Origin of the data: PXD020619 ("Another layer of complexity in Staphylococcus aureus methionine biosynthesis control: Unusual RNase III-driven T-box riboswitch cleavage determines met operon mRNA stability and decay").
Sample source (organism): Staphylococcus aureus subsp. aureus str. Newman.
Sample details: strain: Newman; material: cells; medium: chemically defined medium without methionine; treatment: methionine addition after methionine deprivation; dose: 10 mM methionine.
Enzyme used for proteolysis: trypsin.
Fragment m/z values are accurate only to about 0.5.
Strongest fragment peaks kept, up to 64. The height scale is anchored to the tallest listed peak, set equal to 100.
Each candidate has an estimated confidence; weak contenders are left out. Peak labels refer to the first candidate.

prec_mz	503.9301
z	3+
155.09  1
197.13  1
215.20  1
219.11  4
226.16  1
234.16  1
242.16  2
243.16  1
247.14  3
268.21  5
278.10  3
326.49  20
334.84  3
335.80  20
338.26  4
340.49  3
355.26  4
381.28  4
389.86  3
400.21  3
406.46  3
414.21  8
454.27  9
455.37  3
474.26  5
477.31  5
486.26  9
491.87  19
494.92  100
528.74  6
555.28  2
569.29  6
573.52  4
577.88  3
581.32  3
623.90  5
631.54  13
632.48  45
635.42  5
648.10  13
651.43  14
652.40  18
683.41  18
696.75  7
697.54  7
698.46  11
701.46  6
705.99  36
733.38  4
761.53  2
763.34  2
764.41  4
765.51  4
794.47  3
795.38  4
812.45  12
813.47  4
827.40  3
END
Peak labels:
- b2, 247.14
- y2, 268.21
- a3, 355.26
- b7++, 414.21
- y4, 454.27
- y4 isotope, 455.37
- y5, 569.29
- b5-H2O, 581.32
- y11++, 632.48
- y6, 683.41
- b6, 698.46
- y12++, 705.99
- y7, 812.45
- y7 isotope, 813.47
- b7, 827.40
Suggested sequence: VFK[+8.0142]DTVENDGEIK[+8.0142]
Reliability: 0.99
Mods: a heavy SILAC label on K3 and a heavy SILAC label on K13
Backbone bonds with an ion: 7 of 12
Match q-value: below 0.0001
Protein match: Aspartate--tRNA ligase (aspS, A6QHH2)
Order taken from the database: K3-V6, G10-E11, I12-K13